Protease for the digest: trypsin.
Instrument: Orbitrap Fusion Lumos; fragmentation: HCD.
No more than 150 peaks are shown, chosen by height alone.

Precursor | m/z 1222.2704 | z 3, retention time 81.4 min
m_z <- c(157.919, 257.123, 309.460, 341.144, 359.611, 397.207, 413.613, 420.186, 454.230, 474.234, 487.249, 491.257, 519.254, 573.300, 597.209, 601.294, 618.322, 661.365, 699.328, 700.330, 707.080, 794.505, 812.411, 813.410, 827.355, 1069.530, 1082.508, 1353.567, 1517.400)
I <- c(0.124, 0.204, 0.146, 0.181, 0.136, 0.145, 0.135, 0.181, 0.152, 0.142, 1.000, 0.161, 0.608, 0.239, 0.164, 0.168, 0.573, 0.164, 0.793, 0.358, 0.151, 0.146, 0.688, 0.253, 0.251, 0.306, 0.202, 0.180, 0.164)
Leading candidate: AGQYVVPNAESGAEALAAVNMPENLVAWLPDPDGAK
Reliability: toss-up, 60%
Precursor neutral mass: 3663.789 Da
Ions assigned: 487.249 (y5) | 699.328 (y7 +PD) | 812.411 (y8 +L) | 1069.530 (y10 +AW) | 257.123 (b3 +AGQ) | 420.186 (b4 +Y) | 519.254 (b5 +V) | 618.322 (b6 +V) | 601.294 (b6-NH3) | 491.257 (a5) | 341.144 (internal PEN) | 454.230 (internal PENL) | 700.330 (y7 isotope) | 813.410 (y8 isotope)